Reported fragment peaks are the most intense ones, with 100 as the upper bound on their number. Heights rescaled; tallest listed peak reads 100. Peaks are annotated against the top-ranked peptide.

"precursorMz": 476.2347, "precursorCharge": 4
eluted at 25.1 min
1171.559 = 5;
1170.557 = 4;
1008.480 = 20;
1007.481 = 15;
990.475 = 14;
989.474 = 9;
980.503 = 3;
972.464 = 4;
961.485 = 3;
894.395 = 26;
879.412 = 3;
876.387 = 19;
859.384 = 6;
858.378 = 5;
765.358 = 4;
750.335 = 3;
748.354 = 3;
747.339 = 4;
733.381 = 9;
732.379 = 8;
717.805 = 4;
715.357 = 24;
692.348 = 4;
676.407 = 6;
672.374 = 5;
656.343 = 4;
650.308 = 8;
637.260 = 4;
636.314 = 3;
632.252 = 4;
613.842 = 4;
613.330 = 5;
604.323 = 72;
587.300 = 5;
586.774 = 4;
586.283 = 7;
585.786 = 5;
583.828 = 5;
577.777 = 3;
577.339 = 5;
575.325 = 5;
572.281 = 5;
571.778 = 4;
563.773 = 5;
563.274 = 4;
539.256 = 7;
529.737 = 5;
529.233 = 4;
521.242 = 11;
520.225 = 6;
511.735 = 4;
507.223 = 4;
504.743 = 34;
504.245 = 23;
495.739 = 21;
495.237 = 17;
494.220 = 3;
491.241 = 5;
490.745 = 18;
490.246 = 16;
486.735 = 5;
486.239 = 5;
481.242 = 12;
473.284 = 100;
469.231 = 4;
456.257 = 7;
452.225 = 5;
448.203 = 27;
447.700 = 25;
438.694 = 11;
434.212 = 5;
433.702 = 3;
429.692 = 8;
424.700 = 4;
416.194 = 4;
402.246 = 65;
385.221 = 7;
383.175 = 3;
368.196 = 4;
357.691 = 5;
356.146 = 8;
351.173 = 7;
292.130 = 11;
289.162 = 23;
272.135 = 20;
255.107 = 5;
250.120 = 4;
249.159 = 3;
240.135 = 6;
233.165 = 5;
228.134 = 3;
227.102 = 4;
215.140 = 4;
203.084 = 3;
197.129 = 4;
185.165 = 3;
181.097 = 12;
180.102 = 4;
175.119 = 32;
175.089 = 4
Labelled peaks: 175.089 is int(MA-CO), 175.119 is y_1+, 203.084 is int(MA), 227.102 is int(PE), 228.134 is int(LN), 240.135 is b_2-H2O+, 272.135 is y_2-NH3+, 289.162 is y_2+, 292.130 is int(YQ), 356.146 is int(PEE), 383.175 is b_7++, 385.221 is y_3-NH3+, 402.246 is y_3+, 434.212 is b_4-H2O+, 438.694 is b_8-H2O++, 447.700 is b_8++, 448.203 is b_8++ iso1, 452.225 is b_4+, 456.257 is y_4-NH3+, 469.231 is int(PEEI), 473.284 is y_4+, 495.237 is b_9-H2O++, 495.739 is b_9-NH3++, 504.245 is b_9++, 521.242 is b_5-H2O+, 539.256 is b_5+, 585.786 is b_10++, 586.283 is b_10++ iso1, 587.300 is y_5-NH3+, 604.323 is y_5+, 636.314 is b_6+, 715.357 is y_6-NH3+, 732.379 is y_6+, 747.339 is b_7-H2O+, 765.358 is b_7+, 876.387 is b_8-H2O+, 894.395 is b_8+, 989.474 is b_9-H2O+, 1007.481 is b_9+, 1170.557 is b_10+, 1171.559 is b_10+ iso1
Leading candidate: EKGHSPEEIYQMALNR
Confidence in the match: almost certain
Elemental formula: C81H128N24O27S
Monoisotopic mass: 1900.9101 Da
Backbone bonds with an ion: 12 of 15
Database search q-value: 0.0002
Neutral mass: 1900.910 Da

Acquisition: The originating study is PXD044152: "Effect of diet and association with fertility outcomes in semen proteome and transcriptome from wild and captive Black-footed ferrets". Taxon: Mustela nigripes. Semen from wild and captive black-footed ferrets kept on different diets (wild prairie dog diet, control horsemeat diet, vitamin E supplemented diet, carcass diet) was profiled by proteomics and transcriptomics to explore links between diet, captivity and fertility. For proteomics, semen from animals of the same diet group was pooled because protein amounts were small. Digest: trypsin.